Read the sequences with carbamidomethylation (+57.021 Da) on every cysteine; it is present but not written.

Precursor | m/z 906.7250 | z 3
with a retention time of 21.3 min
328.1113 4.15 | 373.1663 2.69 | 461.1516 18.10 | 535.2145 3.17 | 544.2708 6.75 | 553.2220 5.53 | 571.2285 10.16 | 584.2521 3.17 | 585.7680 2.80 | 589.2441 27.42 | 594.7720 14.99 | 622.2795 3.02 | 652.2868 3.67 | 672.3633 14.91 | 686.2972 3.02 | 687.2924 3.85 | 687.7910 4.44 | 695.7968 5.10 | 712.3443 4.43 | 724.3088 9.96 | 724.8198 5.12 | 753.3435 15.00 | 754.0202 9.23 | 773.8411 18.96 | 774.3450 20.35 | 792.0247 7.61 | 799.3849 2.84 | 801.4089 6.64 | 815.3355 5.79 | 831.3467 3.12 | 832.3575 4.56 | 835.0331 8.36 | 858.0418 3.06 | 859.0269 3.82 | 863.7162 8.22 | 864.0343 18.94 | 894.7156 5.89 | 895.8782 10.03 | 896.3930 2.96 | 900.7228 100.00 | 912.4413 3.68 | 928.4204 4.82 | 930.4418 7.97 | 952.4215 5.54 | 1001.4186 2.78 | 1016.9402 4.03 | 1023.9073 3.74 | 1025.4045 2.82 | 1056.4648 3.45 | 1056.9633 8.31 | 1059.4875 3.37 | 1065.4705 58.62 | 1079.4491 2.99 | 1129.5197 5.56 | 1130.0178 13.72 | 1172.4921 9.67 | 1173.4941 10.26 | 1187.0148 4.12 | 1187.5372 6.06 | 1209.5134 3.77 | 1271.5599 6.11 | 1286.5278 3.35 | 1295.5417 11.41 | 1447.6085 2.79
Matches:
1. ESEDKPEIEDVGSDEEEEKKDGD[Dehydrated]K	0.65
2. ESEDKPEIEDVGSDEEEEKKD[Dehydrated]GDK	0.20
Localization is not certain.
Protein: Heat shock protein HSP 90-alpha (HSP90AA1, P07900)
Location: 251-274
Taxon: Homo sapiens
What each peak is under the best match: 544.2708 [y5]; 672.3633 [y6 +K]; 801.4089 [y7 +E]; 930.4418 [y8 +E]; 1059.4875 [y9 +E]; 594.7720 [y10++ +E]; 652.2868 [y11++ +D]; 695.7968 [y12++ +S]; 1447.6085 [y13 +G]; 724.3088 [y13++]; 773.8411 [y14++ +V]; 831.3467 [y15++ +D]; 895.8782 [y16++ +E]; 952.4215 [y17++ +I]; 1016.9402 [y18++ +E]; 1065.4705 [y19++ +P]; 1129.5197 [y20++ +K]; 1187.0148 [y21++ +D]; 863.7162 [y23+++ +SE]; 461.1516 [b4]; 589.2441 [b5 +K]; 686.2972 [b6 +P]; 815.3355 [b7 +E]; 928.4204 [b8 +I]; 1172.4921 [b10 +ED]; 1271.5599 [b11 +V]; 1023.9073 [b18++]; 1209.5134 [b21++ +KKD]; 1286.5278 [b23++ +GD[Dehydrated]]; 912.4413 [y8-H2O]; 585.7680 [y10-H2O++]; 687.2924 [y12-NH3++]; 1056.4648 [y19-H2O++]; 1056.9633 [y19-NH3++]; 328.1113 [b3-H2O]; 571.2285 [b5-H2O]; 1079.4491 [b19-NH3++]; 900.7228 [precursor-H2O+++]; 584.2521 [PEIED internal]; 687.7910 [y12-NH3++ M+1]; 774.3450 [y14++ M+1]; 1130.0178 [y20++ M+1]; 1173.4941 [b10 M+1]

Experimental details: Origin (species): Homo sapiens. Proteins were subjected to digestion with trypsin. The spectra were recorded on autoflex.